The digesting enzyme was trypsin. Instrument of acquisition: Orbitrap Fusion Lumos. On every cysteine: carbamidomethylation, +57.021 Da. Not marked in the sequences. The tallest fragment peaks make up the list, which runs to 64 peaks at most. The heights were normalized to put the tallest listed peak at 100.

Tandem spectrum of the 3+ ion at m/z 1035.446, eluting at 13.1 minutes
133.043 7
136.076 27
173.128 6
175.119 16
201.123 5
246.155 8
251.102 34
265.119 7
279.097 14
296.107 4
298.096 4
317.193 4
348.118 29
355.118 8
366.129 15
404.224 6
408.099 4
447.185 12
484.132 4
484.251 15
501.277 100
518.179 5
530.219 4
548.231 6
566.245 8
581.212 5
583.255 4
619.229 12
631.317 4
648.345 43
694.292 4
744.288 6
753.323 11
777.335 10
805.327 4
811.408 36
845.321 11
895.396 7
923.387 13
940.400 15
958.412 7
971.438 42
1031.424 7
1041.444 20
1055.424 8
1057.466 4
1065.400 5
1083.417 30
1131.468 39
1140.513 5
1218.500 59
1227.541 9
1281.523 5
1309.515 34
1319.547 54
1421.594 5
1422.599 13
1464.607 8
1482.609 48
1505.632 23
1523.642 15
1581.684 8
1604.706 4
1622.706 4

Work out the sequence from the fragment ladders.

Precursor (3+) at m/z 1035.446: neutral mass 3103.316 Da.

Starting from water plus a proton (19.018), the y series reads from the C-terminus:
y1 175.119: +156.101 = R
y2 246.155: +71.036 = A
y3 317.193: +71.038 = A
y4 404.224: +87.031 = S
y5 501.277: +97.053 = P
y6 648.345: +147.068 = F
y7 811.408: +163.063 = Y
y8 971.438: +160.030 = C(+57.02)
y9 1131.468: +160.030 = C(+57.02)
y10 1218.500: +87.032 = S
y11 1319.547: +101.047 = T
y12 1482.609: +163.062 = Y
y13 1581.684: +99.075 = V
What is left from the last y ion to MH+: 1522.64 = residues not identified by this step

Here is the b series, read from the N-terminus and starting from a proton (1.007):
b2 279.097: +278.090 = a gap that fits D + Y, or F + M, or M + M(+15.99) (order open)
b3 366.129: +87.032 = S
b5 566.245: +200.116 = a gap that fits L/I + S, or T + V (order open)
b? 923.387: +357.142 = residues not identified by this step
b? 1083.417: +160.030 = C(+57.02)
b? 1309.515: +226.098 = a gap that fits E + P (order open)
b? 1422.599: +113.084 = L/I
b? 1523.642: +101.043 = T
b? 1622.706: +99.064 = V

Sequence with mass gaps: [278.090 Da]S[200.116 Da][357.142 Da]C[226.098 Da]LTVYTSCCYFPSAAR. Any L could be I.

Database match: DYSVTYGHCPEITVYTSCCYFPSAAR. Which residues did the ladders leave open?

The gap of 278.090 is DY, calculated 278.090.
The gap of 200.116 is VT, calculated 200.116.
The gap of 357.142 is YGH, calculated 357.144.
The gap of 226.098 is PE, calculated 226.095.
The peptide's calculated mass is 3103.315 Da.

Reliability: 99%
Peak annotations:
175.119: y1
246.155: y2
317.193: y3
404.224: y4
501.277: y5
648.345: y6
811.408: y7
971.438: y8
1131.468: y9
1218.500: y10
1319.547: y11
1482.609: y12
1581.684: y13
279.097: b2
366.129: b3
566.245: b5
923.387: b8
1083.417: b9
1309.515: b11
1422.599: b12
1523.642: b13
1622.706: b14
484.251: y5-NH3
631.317: y6-NH3
1464.607: y12-H2O
348.118: b3-H2O
447.185: b4-H2O
548.231: b5-H2O
1065.400: b9-H2O
1505.632: b13-H2O
753.323: b13-H2O^2
1604.706: b14-H2O
251.102: a2
895.396: a8
1055.424: a9
1281.523: a11
173.128: internal-VT-CO
201.123: internal-VT
265.119: internal-TY
298.096: internal-HC
355.118: internal-GHC
408.099: internal-SCC
484.132: internal-CCY
518.179: internal-YGHC
133.043: imm. C(cam)
136.076: imm. Y